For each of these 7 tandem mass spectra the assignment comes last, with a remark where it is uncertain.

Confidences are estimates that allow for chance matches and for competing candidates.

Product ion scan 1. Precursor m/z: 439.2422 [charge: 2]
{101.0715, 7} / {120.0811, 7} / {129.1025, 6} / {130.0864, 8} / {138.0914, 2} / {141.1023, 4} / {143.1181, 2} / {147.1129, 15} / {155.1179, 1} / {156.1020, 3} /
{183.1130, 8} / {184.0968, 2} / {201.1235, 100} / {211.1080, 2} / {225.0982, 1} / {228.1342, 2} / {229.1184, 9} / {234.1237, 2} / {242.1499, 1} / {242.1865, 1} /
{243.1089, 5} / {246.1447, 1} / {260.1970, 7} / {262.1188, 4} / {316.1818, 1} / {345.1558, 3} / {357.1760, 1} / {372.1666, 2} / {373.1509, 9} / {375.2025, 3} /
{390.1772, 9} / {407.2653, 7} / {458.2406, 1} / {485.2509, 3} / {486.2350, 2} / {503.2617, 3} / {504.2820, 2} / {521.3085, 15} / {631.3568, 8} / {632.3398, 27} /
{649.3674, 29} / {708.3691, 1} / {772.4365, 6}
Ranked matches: unidentified

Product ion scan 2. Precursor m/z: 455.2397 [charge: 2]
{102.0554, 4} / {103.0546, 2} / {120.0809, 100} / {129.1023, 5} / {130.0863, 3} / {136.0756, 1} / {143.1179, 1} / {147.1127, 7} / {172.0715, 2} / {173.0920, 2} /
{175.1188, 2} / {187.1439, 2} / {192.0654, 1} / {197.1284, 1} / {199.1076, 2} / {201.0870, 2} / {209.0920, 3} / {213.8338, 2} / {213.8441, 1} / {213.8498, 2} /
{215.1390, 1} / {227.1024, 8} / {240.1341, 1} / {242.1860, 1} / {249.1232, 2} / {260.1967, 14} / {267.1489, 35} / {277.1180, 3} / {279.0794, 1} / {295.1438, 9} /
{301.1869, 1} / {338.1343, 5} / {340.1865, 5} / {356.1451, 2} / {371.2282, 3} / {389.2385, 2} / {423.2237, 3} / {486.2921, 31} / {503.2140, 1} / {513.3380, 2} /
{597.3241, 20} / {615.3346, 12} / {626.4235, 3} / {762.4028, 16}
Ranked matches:
1. FFEPEIK, 90%
Monoisotopic mass: 908.4644 Da
Error: +0.5 ppm
Bond coverage: 6 of 6
Interpreted peaks:
{102.0554, 4} [imm E] / {103.0546, 2} [?] / {120.0809, 100} [imm F] / {129.1023, 5} [y1-H2O] / {130.0863, 3} [y1-NH3] / {136.0756, 1} [?] / {143.1179, 1} [?] / {147.1127, 7} [y1] / {172.0715, 2} [?] / {173.0920, 2} [?] /
{175.1188, 2} [?] / {187.1439, 2} [?] / {192.0654, 1} [?] / {197.1284, 1} [?] / {199.1076, 2} [int EP-CO] / {201.0870, 2} [?] / {209.0920, 3} [int EP-H2O] / {213.8338, 2} [?] / {213.8441, 1} [?] / {213.8498, 2} [?] /
{215.1390, 1} [?] / {227.1024, 8} [int EP] / {240.1341, 1} [?] / {242.1860, 1} [y2-H2O] / {249.1232, 2} [int FE-CO] / {260.1967, 14} [y2] / {267.1489, 35} [a2] / {277.1180, 3} [int FE] / {279.0794, 1} [?] / {295.1438, 9} [b2] /
{301.1869, 1} [?] / {338.1343, 5} [int EPE-H2O] / {340.1865, 5} [int PEI] / {356.1451, 2} [int EPE] / {371.2282, 3} [y3-H2O] / {389.2385, 2} [y3] / {423.2237, 3} [?] / {486.2921, 31} [y4] / {503.2140, 1} [int FEPE] / {513.3380, 2} [?] /
{597.3241, 20} [y5-H2O] / {615.3346, 12} [y5] / {626.4235, 3} [?] / {762.4028, 16} [y6]

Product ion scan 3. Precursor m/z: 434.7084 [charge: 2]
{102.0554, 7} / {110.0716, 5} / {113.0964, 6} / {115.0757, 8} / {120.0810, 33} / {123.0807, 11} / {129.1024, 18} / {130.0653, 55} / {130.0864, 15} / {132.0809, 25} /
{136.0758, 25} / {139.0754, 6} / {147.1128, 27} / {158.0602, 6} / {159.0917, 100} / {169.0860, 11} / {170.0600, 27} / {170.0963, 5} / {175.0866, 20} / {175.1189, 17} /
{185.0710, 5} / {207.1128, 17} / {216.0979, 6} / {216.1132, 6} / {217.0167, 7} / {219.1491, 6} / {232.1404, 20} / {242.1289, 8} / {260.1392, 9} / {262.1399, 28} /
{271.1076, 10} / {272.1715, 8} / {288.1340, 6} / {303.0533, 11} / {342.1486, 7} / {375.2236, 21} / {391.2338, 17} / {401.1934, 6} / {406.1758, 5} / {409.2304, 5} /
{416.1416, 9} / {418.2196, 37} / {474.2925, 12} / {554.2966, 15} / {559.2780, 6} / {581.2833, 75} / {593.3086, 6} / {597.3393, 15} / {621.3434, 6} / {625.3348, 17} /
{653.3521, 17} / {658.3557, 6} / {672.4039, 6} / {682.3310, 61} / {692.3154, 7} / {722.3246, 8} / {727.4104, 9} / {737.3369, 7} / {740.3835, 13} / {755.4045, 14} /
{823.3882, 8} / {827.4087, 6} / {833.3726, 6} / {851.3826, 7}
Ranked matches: no reliable match

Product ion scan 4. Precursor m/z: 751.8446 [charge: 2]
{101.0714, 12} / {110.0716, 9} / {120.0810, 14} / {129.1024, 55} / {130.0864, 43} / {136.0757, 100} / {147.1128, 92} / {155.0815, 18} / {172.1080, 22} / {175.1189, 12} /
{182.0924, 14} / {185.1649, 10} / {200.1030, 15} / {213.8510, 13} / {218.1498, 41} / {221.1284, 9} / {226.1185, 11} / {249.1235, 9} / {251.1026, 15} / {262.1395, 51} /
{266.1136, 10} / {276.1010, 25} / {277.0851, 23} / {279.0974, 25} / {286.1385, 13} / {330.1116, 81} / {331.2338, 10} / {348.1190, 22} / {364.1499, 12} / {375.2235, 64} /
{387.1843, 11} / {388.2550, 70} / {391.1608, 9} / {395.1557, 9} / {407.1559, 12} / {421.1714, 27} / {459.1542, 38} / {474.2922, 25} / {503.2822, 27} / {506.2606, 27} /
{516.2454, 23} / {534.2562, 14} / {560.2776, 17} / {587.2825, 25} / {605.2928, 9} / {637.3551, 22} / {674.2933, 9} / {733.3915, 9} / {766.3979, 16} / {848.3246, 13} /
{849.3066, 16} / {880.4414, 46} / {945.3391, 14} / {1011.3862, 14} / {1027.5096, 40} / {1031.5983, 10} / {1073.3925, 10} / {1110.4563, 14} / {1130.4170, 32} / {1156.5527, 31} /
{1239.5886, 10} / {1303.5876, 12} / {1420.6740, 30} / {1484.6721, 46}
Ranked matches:
1. QAM[Oxidation]EFNDYVLEK, 80%
2. QAM[Oxidation]EFNDYLVEK, 10%
These differ by one swap of neighbours.
Interpreted peaks for the leading candidate:
{101.0714, 12} [a1] / {110.0716, 9} [?] / {120.0810, 14} [imm F] / {129.1024, 55} [y1-H2O] / {130.0864, 43} [y1-NH3] / {136.0757, 100} [imm Y] / {147.1128, 92} [y1] / {155.0815, 18} [?] / {172.1080, 22} [a2] / {175.1189, 12} [?] /
{182.0924, 14} [b2-H2O] / {185.1649, 10} [?] / {200.1030, 15} [b2] / {213.8510, 13} [?] / {218.1498, 41} [?] / {221.1284, 9} [?] / {226.1185, 11} [?] / {249.1235, 9} [?] / {251.1026, 15} [?] / {262.1395, 51} [?] /
{266.1136, 10} [?] / {276.1010, 25} [?] / {277.0851, 23} [?] / {279.0974, 25} [?] / {286.1385, 13} [?] / {330.1116, 81} [b3-NH3] / {331.2338, 10} [?] / {348.1190, 22} [?] / {364.1499, 12} [?] / {375.2235, 64} [?] /
{387.1843, 11} [?] / {388.2550, 70} [?] / {391.1608, 9} [int EFN] / {395.1557, 9} [?] / {407.1559, 12} [?] / {421.1714, 27} [?] / {459.1542, 38} [b4-NH3] / {474.2922, 25} [?] / {503.2822, 27} [?] / {506.2606, 27} [?] /
{516.2454, 23} [?] / {534.2562, 14} [?] / {560.2776, 17} [?] / {587.2825, 25} [?] / {605.2928, 9} [?] / {637.3551, 22} [?] / {674.2933, 9} [?] / {733.3915, 9} [?] / {766.3979, 16} [y6] / {848.3246, 13} [?] /
{849.3066, 16} [?] / {880.4414, 46} [y7] / {945.3391, 14} [?] / {1011.3862, 14} [?] / {1027.5096, 40} [y8] / {1031.5983, 10} [?] / {1073.3925, 10} [?] / {1110.4563, 14} [?] / {1130.4170, 32} [?] / {1156.5527, 31} [y9] /
{1239.5886, 10} [y10-CH4SO] / {1303.5876, 12} [y10] / {1420.6740, 30} [?] / {1484.6721, 46} [?]

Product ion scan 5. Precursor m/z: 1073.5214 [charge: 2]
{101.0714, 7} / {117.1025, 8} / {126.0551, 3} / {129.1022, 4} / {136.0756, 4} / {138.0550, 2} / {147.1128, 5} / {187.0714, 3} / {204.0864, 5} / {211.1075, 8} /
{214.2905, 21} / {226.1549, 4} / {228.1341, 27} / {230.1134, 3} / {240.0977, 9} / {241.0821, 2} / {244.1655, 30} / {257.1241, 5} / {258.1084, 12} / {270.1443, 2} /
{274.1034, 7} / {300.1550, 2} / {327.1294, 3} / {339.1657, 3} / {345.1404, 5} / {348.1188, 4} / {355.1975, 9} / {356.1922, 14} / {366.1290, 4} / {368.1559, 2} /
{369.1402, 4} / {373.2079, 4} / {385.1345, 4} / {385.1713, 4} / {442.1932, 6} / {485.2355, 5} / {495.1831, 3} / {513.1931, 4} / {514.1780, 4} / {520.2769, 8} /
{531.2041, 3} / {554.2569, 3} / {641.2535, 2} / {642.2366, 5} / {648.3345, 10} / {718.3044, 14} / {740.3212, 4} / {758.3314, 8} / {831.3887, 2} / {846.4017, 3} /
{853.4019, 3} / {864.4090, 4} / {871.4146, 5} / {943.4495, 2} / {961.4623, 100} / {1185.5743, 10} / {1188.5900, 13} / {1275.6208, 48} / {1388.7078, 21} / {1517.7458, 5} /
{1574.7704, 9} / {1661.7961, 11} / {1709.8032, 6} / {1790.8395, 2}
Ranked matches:
1. VQQESGEISNLPSEQFEPK, 99%
Monoisotopic mass: 2145.0226 Da
Error: +2.6 ppm
Bond coverage: 15 of 18
Interpreted peaks:
{101.0714, 7} [imm Q] / {117.1025, 8} [?] / {126.0551, 3} [?] / {129.1022, 4} [y1-H2O] / {136.0756, 4} [?] / {138.0550, 2} [?] / {147.1128, 5} [y1] / {187.0714, 3} [int GE] / {204.0864, 5} [?] / {211.1075, 8} [b2-NH3] /
{214.2905, 21} [?] / {226.1549, 4} [y2-H2O] / {228.1341, 27} [b2] / {230.1134, 3} [int QE-CO] / {240.0977, 9} [int QE-H2O] / {241.0821, 2} [?] / {244.1655, 30} [y2] / {257.1241, 5} [int QQ] / {258.1084, 12} [int QE] / {270.1443, 2} [?] /
{274.1034, 7} [int ESG] / {300.1550, 2} [int GEI] / {327.1294, 3} [int QES-H2O] / {339.1657, 3} [b3-NH3] / {345.1404, 5} [int QES] / {348.1188, 4} [?] / {355.1975, 9} [y3-H2O] / {356.1922, 14} [b3] / {366.1290, 4} [?] / {368.1559, 2} [?] /
{369.1402, 4} [?] / {373.2079, 4} [y3] / {385.1345, 4} [?] / {385.1713, 4} [?] / {442.1932, 6} [int PSEQ] / {485.2355, 5} [b4] / {495.1831, 3} [?] / {513.1931, 4} [?] / {514.1780, 4} [?] / {520.2769, 8} [y4] /
{531.2041, 3} [?] / {554.2569, 3} [b5-H2O] / {641.2535, 2} [?] / {642.2366, 5} [?] / {648.3345, 10} [y5] / {718.3044, 14} [int PSEQFE] / {740.3212, 4} [b7-H2O] / {758.3314, 8} [b7] / {831.3887, 2} [?] / {846.4017, 3} [y7-H2O] /
{853.4019, 3} [b8-H2O] / {864.4090, 4} [y7] / {871.4146, 5} [b8] / {943.4495, 2} [y8-H2O] / {961.4623, 100} [y8] / {1185.5743, 10} [b11] / {1188.5900, 13} [y10] / {1275.6208, 48} [y11] / {1388.7078, 21} [y12] / {1517.7458, 5} [y13] /
{1574.7704, 9} [y14] / {1661.7961, 11} [y15] / {1709.8032, 6} [?] / {1790.8395, 2} [y16]

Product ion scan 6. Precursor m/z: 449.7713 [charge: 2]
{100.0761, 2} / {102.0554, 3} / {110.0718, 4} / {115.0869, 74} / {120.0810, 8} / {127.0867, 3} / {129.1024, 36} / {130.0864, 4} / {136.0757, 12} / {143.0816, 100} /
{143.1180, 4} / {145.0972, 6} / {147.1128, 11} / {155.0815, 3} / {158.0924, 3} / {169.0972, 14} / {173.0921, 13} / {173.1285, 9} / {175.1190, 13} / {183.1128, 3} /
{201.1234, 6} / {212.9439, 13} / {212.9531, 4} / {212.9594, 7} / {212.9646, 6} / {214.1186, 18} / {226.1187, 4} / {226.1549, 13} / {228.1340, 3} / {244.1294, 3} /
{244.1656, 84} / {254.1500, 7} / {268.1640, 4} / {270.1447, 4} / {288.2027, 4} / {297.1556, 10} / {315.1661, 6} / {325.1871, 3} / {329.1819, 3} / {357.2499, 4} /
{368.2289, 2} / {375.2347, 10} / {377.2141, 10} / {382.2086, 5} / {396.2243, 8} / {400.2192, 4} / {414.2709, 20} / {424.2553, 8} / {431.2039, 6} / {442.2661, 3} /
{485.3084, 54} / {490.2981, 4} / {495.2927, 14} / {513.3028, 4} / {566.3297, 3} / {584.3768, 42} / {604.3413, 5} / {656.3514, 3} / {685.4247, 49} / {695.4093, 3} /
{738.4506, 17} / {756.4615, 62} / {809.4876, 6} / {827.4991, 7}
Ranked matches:
1. AAATVAGLPK, 99%
Monoisotopic mass: 897.5284 Da
Error: -0.4 ppm
Bond coverage: 9 of 9
Protein match: Eukaryotic translation initiation factor 5B (LOC104236592, A0A1U7XD98)
Interpreted peaks:
{100.0761, 2} [?] / {102.0554, 3} [?] / {110.0718, 4} [?] / {115.0869, 74} [a2] / {120.0810, 8} [?] / {127.0867, 3} [?] / {129.1024, 36} [y1-H2O] / {130.0864, 4} [y1-NH3] / {136.0757, 12} [?] / {143.0816, 100} [b2] /
{143.1180, 4} [?] / {145.0972, 6} [int AT-CO] / {147.1128, 11} [y1] / {155.0815, 3} [int AT-H2O] / {158.0924, 3} [?] / {169.0972, 14} [?] / {173.0921, 13} [int AT] / {173.1285, 9} [int TV-CO] / {175.1190, 13} [?] / {183.1128, 3} [int TV-H2O] /
{201.1234, 6} [int TV] / {212.9439, 13} [?] / {212.9531, 4} [?] / {212.9594, 7} [?] / {212.9646, 6} [?] / {214.1186, 18} [b3] / {226.1187, 4} [int AAT-H2O] / {226.1549, 13} [y2-H2O] / {228.1340, 3} [int VAG] / {244.1294, 3} [int AAT] /
{244.1656, 84} [y2] / {254.1500, 7} [?] / {268.1640, 4} [int GLP] / {270.1447, 4} [?] / {288.2027, 4} [?] / {297.1556, 10} [b4-H2O] / {315.1661, 6} [b4] / {325.1871, 3} [?] / {329.1819, 3} [int TVAG] / {357.2499, 4} [y3] /
{368.2289, 2} [?] / {375.2347, 10} [?] / {377.2141, 10} [?] / {382.2086, 5} [?] / {396.2243, 8} [b5-H2O] / {400.2192, 4} [?] / {414.2709, 20} [y4] / {424.2553, 8} [?] / {431.2039, 6} [?] / {442.2661, 3} [?] /
{485.3084, 54} [y5] / {490.2981, 4} [?] / {495.2927, 14} [?] / {513.3028, 4} [?] / {566.3297, 3} [?] / {584.3768, 42} [y6] / {604.3413, 5} [?] / {656.3514, 3} [?] / {685.4247, 49} [y7] / {695.4093, 3} [?] /
{738.4506, 17} [y8-H2O] / {756.4615, 62} [y8] / {809.4876, 6} [y9-H2O] / {827.4991, 7} [y9]

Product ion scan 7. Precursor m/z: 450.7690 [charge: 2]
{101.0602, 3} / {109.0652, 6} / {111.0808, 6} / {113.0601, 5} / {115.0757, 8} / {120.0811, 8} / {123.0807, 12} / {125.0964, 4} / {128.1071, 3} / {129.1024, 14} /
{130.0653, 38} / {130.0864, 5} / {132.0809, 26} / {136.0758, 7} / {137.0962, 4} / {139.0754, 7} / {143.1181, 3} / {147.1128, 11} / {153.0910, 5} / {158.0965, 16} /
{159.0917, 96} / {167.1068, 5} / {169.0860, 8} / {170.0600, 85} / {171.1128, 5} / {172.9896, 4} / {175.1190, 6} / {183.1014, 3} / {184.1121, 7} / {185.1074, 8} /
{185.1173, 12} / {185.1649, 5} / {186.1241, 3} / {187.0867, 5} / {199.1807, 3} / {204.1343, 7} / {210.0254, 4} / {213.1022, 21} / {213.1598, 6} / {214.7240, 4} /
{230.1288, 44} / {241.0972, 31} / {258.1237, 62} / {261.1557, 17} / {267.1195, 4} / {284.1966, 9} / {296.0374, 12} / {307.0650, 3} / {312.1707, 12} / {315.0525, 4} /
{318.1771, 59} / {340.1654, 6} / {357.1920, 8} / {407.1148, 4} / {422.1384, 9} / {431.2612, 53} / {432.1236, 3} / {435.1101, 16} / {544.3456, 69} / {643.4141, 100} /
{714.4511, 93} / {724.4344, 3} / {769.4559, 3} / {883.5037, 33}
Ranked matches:
1. WAVLIGGGK, 99%
Monoisotopic mass: 899.5229 Da
Error: +0.6 ppm
Bond coverage: 8 of 8
Interpreted peaks:
{101.0602, 3} [?] / {109.0652, 6} [?] / {111.0808, 6} [?] / {113.0601, 5} [?] / {115.0757, 8} [?] / {120.0811, 8} [?] / {123.0807, 12} [?] / {125.0964, 4} [?] / {128.1071, 3} [?] / {129.1024, 14} [y1-H2O] /
{130.0653, 38} [?] / {130.0864, 5} [y1-NH3] / {132.0809, 26} [?] / {136.0758, 7} [?] / {137.0962, 4} [?] / {139.0754, 7} [?] / {143.1181, 3} [int AV-CO] / {147.1128, 11} [y1] / {153.0910, 5} [?] / {158.0965, 16} [?] /
{159.0917, 96} [imm W] / {167.1068, 5} [?] / {169.0860, 8} [?] / {170.0600, 85} [?] / {171.1128, 5} [int AV] / {172.9896, 4} [?] / {175.1190, 6} [?] / {183.1014, 3} [?] / {184.1121, 7} [?] / {185.1074, 8} [?] /
{185.1173, 12} [?] / {185.1649, 5} [int VL-CO] / {186.1241, 3} [y2-H2O] / {187.0867, 5} [?] / {199.1807, 3} [?] / {204.1343, 7} [y2] / {210.0254, 4} [?] / {213.1022, 21} [?] / {213.1598, 6} [int VL] / {214.7240, 4} [?] /
{230.1288, 44} [a2] / {241.0972, 31} [?] / {258.1237, 62} [b2] / {261.1557, 17} [y3] / {267.1195, 4} [?] / {284.1966, 9} [int AVL] / {296.0374, 12} [?] / {307.0650, 3} [?] / {312.1707, 12} [?] / {315.0525, 4} [?] /
{318.1771, 59} [y4] / {340.1654, 6} [?] / {357.1920, 8} [b3] / {407.1148, 4} [?] / {422.1384, 9} [?] / {431.2612, 53} [y5] / {432.1236, 3} [?] / {435.1101, 16} [?] / {544.3456, 69} [y6] / {643.4141, 100} [y7] /
{714.4511, 93} [y8] / {724.4344, 3} [?] / {769.4559, 3} [?] / {883.5037, 33} [?]

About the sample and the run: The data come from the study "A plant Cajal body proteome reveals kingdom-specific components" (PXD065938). The specimen is from Nicotiana benthamiana. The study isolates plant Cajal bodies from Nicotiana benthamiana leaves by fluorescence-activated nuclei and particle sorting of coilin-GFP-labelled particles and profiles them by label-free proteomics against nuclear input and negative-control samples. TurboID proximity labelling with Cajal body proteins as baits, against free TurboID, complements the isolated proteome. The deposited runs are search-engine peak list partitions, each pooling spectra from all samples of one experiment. The proteins underwent trypsin digestion. Fragment peaks have been charge-reduced to 1+ wherever their charge could be determined.